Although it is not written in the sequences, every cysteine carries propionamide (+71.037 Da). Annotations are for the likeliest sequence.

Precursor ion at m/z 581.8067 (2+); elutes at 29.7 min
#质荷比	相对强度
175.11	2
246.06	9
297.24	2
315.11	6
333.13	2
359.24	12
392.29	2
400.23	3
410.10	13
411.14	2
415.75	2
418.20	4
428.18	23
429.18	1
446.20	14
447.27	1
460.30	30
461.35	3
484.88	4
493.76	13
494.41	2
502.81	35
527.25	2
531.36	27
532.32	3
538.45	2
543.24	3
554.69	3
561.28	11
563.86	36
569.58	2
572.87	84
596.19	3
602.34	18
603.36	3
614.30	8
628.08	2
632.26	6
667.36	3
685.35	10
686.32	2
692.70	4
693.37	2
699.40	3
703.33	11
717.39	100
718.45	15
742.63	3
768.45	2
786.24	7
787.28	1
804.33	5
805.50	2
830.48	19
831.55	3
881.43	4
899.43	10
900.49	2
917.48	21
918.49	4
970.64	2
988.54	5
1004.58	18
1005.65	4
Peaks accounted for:
* 175.11 = y1
* 359.24 = y3
* 460.30 = y4
* 531.36 = y5
* 602.34 = y6
* 717.39 = y7
* 830.48 = y8
* 415.75 = y8^2
* 1004.58 = y10
* 502.81 = y10^2
* 333.13 = b4
* 446.20 = b5
* 561.28 = b6
* 632.26 = b7
* 703.33 = b8
* 804.33 = b9
* 988.54 = b11
* 699.40 = y7-H2O
* 493.76 = y10-H2O^2
* 315.11 = b4-H2O
* 428.18 = b5-H2O
* 543.24 = b6-H2O
* 614.30 = b7-H2O
* 685.35 = b8-H2O
* 899.43 = b10-H2O
* 418.20 = a5
* 246.06 = b3 or y2
* 917.48 = y9 or b10
* 572.87 = prec-H2O^2
* 429.18 = b5-H2O M+1
* 447.27 = b5 M+1
* 461.35 = y4 M+1
* 532.32 = y5 M+1
* 603.36 = y6 M+1
* 718.45 = y7 M+1
* 805.50 = b9 M+1
* 831.55 = y8 M+1
* 1005.65 = y10 M+1
Matches:
  SASSIDAATLAR (near certain)
Molecular formula: C47H83N15O19; Share of listed intensity explained: 83%; Bond coverage: 8 of 11; Observed mass: 1161.599 Da; Stretches of unproven order: S1-A2, L10-A11

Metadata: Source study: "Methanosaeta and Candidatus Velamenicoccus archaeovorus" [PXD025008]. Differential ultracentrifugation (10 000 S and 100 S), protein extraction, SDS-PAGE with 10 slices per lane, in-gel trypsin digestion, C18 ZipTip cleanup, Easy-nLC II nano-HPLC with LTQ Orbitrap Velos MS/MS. Experimental condition: run type: fraction series; organism: Methanosaeta and Candidatus Velamenicoccus archaeovorus (enrichment culture); material: cells; medium: methanogenic medium with limonene as carbon source; fraction: gel slice 10. Digestion was done with trypsin. Acquisition: CID on LTQ Orbitrap Velos. Fragment tolerance: 0.5 m/z.